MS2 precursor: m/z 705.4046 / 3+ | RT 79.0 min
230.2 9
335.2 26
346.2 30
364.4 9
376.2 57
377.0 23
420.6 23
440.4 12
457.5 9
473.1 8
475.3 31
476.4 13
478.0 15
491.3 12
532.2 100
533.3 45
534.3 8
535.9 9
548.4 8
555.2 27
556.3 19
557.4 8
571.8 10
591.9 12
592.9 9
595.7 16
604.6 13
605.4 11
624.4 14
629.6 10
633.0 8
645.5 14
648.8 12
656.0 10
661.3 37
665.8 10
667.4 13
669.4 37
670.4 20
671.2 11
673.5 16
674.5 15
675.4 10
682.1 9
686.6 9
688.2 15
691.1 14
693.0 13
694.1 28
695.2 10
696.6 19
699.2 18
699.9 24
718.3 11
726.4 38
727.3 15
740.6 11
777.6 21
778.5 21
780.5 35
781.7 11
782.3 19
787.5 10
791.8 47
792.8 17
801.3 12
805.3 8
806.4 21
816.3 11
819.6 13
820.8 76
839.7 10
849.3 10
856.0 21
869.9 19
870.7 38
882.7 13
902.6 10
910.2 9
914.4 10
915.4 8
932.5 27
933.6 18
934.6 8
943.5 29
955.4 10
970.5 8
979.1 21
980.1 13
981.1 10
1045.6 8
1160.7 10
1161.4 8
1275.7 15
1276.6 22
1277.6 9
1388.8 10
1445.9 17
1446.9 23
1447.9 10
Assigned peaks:
y1 +K[+229.1629] 376.2
y2 +V 475.3
y3 +G 532.2
y4 +H 669.4
y4^2+ 335.2
y5 +G 726.4
y7^2+ +DI 478.0
y9^2+ +LD 591.9
y10^2+ +I 648.8
y12^2+ +YT 780.5
b3 +[+229.1629]-PID 555.2
b4 +Y 718.3
b6 +TI 932.5
b7 +L 1045.6
b9 +DD 1275.7
b12^2+ +IGH 791.8
b13^2+ +G 820.8
b14^2+ +V 869.9
b6-H2O 914.4
y2 isotope 476.4
y3 isotope 533.3
y4 isotope 670.4
y5 isotope 727.3
b6 isotope 933.6
Best candidate: [+229.1629]-PIDYTILDDIGHGVK[+229.1629]
Estimated confidence: high
Modified residues: a TMT 6/10/11-plex tag on the N-terminus and a TMT 6/10/11-plex tag on K15
Elemental formula: C91[13C]8H158N20[15N]2O28
Matched intensity: 40%
Bonds covered: 12 of 14
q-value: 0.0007
Protein's organism: Homo sapiens
Order not shown by the fragments: P1-D3

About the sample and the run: Species sampled: Homo sapiens. Proteins were cut into peptides with trypsin. MS2 fragmentation method: CID. Low-resolution MS/MS; allow 0.5 m/z on fragment masses.